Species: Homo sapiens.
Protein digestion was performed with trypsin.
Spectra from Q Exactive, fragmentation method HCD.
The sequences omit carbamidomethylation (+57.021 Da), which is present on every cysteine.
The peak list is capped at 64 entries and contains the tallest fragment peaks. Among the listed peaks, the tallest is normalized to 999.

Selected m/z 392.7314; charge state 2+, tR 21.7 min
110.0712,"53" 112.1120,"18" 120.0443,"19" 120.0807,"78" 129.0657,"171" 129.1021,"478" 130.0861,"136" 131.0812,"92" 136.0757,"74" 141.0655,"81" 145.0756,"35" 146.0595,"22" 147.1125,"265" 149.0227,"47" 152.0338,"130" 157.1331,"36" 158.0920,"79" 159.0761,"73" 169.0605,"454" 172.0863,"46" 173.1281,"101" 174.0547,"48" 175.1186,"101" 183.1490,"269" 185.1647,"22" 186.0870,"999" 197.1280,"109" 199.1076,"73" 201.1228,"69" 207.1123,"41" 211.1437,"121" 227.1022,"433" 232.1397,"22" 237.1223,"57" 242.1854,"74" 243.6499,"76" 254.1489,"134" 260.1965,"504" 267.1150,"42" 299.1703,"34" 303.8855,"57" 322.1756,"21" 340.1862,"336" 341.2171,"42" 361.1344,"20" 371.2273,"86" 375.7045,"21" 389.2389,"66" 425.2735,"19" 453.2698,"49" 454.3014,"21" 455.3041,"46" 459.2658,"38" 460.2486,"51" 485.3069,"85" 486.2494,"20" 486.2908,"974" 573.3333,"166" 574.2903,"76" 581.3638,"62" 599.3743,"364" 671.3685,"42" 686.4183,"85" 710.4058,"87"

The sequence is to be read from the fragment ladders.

The precursor is at m/z 392.7314, its charge is 2+, and its neutral mass is 783.448 Da.

Start at 19.018 (water plus a proton) and follow the y series from the C-terminus:
y1 147.1125: +128.0947 = K
y2 260.1965: +113.0840 = L/I
y3 389.2389: +129.0424 = E
y4 486.2908: +97.0519 = P
y5 599.3743: +113.0835 = L/I
Taking the last y ion from MH+ leaves 185.08 = maybe A + N, or G + Q; order not shown

The b series is read from the N-terminus and starts from a proton (1.007):
b2 186.0870: +185.0797 = maybe A + N, or G + Q; order not shown
b3 299.1703: +113.0833 = L/I

Reading, N- to C-terminus: (185.0797 Da)LPELK (unresolved stretches are given as masses). Each L may be isoleucine.

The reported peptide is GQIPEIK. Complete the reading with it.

The gap of 185.0797 is GQ, calculated 185.080.
The whole peptide comes to 783.449 Da, against 783.448 measured.

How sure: 0.99
Explained peaks: 129.10 [y1-H2O]; 130.09 [y1-NH3]; 147.11 [y1]; 158.09 [a2]; 169.06 [b2-NH3]; 183.15 [int. IP-CO]; 186.09 [b2]; 199.11 [int. PE-CO]; 211.14 [int. IP]; 227.10 [int. PE]; 242.19 [y2-H2O]; 243.65 [y4++]; 260.20 [y2]; 299.17 [b3]; 322.18 [int. IPE-H2O]; 340.19 [int. IPE]; 371.23 [y3-H2O]; 389.24 [y3]; 453.27 [int. IPEI]; 486.29 [y4]; 581.36 [y5-H2O]; 599.37 [y5]; 710.41 [y6-NH3]